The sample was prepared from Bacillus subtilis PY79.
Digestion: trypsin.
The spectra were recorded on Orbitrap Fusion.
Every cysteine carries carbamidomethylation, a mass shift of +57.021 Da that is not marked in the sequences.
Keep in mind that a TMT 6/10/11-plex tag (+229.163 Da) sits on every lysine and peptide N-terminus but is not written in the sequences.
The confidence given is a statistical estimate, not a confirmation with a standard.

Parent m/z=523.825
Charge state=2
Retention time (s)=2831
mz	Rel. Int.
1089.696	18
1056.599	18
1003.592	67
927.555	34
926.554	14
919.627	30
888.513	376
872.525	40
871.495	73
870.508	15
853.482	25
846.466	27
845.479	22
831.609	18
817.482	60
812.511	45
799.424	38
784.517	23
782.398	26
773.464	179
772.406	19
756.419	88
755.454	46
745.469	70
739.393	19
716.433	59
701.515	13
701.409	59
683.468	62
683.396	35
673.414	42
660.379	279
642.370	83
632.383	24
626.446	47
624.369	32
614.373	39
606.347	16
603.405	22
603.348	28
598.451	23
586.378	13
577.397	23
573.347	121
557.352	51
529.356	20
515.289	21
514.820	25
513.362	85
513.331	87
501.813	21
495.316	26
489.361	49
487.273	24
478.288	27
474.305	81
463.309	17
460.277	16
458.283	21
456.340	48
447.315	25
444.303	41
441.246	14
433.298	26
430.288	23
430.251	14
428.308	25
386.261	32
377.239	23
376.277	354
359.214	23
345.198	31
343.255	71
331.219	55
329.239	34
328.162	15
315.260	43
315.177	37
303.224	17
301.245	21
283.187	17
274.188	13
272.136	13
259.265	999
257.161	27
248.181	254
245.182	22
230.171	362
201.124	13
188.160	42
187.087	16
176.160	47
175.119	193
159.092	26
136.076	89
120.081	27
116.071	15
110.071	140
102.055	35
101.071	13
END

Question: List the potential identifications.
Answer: {"TIESLVR": "firm"}

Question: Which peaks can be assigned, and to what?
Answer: y1 = 175.119 | y2 = 274.188 | y4 = 474.305 | y5 = 603.348 | y6 = 716.433 | b1 = 331.219 | b2 = 444.303 | b3 = 573.347 | b4 = 660.379 | b5 = 773.464 | b6 = 872.525 | y2-17 = 257.161 | b4-18 = 642.370 | b5-18 = 755.454 | a1 = 303.224 | a4 = 632.383 | a5 = 745.469 | p-18^2 = 514.820 | Imm-E = 102.055 | cleaved tag = 230.171